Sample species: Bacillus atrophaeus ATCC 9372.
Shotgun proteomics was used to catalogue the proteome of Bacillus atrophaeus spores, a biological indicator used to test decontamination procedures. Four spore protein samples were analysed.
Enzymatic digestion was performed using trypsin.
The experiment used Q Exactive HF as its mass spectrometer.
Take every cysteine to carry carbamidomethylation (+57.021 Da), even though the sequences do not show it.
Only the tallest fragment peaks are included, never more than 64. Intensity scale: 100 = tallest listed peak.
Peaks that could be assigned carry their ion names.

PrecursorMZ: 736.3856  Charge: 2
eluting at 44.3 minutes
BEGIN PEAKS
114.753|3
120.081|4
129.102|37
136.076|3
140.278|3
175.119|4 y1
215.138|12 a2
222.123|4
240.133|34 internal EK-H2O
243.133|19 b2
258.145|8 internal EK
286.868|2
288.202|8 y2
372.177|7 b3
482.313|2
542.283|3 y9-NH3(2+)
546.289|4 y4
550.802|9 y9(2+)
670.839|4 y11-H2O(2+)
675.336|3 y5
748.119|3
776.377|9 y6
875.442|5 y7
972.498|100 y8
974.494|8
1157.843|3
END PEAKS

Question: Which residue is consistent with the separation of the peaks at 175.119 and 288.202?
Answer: With a residue mass of 113.084, leucine or isoleucine (L/I) matches the gap of 113.083.

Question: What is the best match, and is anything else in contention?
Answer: LEEKPVTEEELR
Estimated confidence: high, 99%
Also possible: none in contention

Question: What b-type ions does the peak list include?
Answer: b2 and b3.

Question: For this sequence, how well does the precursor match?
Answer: The expected m/z is 736.3856, making the error 0.0 ppm.